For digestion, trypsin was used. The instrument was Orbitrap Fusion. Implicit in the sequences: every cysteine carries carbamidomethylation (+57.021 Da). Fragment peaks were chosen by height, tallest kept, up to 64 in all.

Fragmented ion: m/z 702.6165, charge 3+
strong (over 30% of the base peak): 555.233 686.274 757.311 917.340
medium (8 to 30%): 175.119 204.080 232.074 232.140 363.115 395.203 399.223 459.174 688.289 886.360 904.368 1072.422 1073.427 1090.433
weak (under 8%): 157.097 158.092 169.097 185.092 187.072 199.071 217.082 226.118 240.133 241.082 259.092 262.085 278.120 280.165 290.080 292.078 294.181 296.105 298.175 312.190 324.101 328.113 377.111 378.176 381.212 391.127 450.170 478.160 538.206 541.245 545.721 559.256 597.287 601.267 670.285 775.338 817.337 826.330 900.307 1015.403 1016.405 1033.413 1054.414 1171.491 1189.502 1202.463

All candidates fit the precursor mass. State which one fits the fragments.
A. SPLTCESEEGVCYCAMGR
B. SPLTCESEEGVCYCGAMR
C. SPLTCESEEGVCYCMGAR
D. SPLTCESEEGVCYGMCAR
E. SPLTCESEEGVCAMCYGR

E: SPLTCESEEGVCAMCYGR. b and y ion matches: 18 for A, 17 for B, 17 for C, 17 for D and 21 for E.

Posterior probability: 0.99
Ion assignments:
a2	157.097
y1-NH3	158.092
y1	175.119
b2	185.092
int EG	187.072
int ES-H2O	199.071
int CA-CO	204.080
int ES	217.082
int CA	232.074
y2	232.140
int EE-H2O	241.082
int EE	259.092
int TC	262.085
y4²⁺	278.120
b3-H2O	280.165
int CE	290.080
int MC	292.078
int PLT-H2O	294.181
int CY-CO	296.105
b3	298.175
int PLT	312.190
int CY	324.101
int CAM	363.115
int CES	377.111
y3-NH3	378.176
b4-H2O	381.212
int TCE	391.127
y3	395.203
b4	399.223
y7²⁺	459.174
int TCES	478.160
y4-NH3	538.206
b5-H2O	541.245
y4	555.233
b5	559.256
int PLTCE	601.267
b6-H2O	670.285
y5	686.274
b6	688.289
y6	757.311
b8-H2O	886.360
y7-NH3	900.307
b8	904.368
y7	917.340
b9-H2O	1015.403
y8	1016.405
b9	1033.413
b10-H2O	1072.422
y9	1073.427
b10	1090.433
b11-H2O	1171.491
b11	1189.502
y10	1202.463